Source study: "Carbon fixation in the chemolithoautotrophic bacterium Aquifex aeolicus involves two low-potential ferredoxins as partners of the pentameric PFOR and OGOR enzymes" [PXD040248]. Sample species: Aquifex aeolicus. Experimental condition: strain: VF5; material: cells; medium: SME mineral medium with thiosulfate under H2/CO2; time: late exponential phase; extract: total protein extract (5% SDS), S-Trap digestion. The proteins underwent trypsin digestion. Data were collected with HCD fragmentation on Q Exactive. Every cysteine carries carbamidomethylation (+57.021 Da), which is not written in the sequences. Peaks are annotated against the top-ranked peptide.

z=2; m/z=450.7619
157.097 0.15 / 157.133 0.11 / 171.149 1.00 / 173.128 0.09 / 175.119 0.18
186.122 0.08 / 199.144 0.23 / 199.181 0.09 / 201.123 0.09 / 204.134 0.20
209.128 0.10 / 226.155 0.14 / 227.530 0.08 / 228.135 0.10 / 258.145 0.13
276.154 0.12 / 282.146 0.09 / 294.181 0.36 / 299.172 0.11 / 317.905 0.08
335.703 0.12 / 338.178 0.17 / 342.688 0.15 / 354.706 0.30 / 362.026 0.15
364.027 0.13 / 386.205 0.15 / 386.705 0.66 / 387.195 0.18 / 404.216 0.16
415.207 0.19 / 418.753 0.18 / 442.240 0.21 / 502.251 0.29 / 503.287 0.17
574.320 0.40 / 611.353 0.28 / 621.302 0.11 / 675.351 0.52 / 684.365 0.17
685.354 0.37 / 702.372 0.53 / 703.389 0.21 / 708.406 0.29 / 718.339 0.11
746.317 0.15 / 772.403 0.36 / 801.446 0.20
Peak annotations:
y2: 276.15
y3: 404.22
y4: 503.29
y5: 574.32
y6: 702.37
y7: 801.45
b2: 199.14
y2-H2O: 258.15
y3-H2O: 386.21
y3-NH3: 387.20
y6-H2O: 684.37
y6-NH3: 685.35
y6-H2O^2: 342.69
a2: 171.15
precursor-NH3^2: 442.24
int(VQA): 299.17
Leading candidate: VVQAVQEK (0.99)
Modified residues: none | Chemical formula: C39H69N11O13 | Backbone bonds with an ion: 6 of 7